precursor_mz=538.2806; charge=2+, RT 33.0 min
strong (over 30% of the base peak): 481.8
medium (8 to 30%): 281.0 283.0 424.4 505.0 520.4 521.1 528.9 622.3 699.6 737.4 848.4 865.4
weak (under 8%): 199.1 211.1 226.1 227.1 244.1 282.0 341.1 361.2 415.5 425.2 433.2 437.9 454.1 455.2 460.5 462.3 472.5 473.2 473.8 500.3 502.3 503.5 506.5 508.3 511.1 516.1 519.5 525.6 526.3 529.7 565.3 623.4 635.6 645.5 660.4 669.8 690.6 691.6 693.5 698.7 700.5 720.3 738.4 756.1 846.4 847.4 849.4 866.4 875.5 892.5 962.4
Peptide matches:
1. LPQDGGFSVR (prob. 99%)
Matched intensity: 53%; Neutral mass: 1074.547 Da
Peaks accounted for: 211.1: b2 | 283.0: y5++ | 361.2: y3 | 424.4: y8-H2O++ | 433.2: y8++ | 454.1: b4 | 455.2: b4 iso1 | 481.8: y9++ | 508.3: y4 | 565.3: y5 | 622.3: y6 | 623.4: y6 iso1 | 720.3: y7-NH3 | 737.4: y7 | 738.4: y7 iso1 | 848.4: y8-NH3 | 849.4: y8-NH3 iso1 | 865.4: y8 | 866.4: y8 iso1 | 962.4: y9

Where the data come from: Sample conditions: run type: fraction series; organism: Methanosaeta and Candidatus Velamenicoccus archaeovorus (enrichment culture); material: cells; medium: methanogenic medium with limonene as carbon source; extract: 10 000 S pellet (10kS cells); fraction: gel slice 02. Protein digestion was performed with trypsin. The instrument was LTQ Orbitrap Velos, and the fragmentation method was CID. MS2 resolution: low (0.5 m/z tolerance).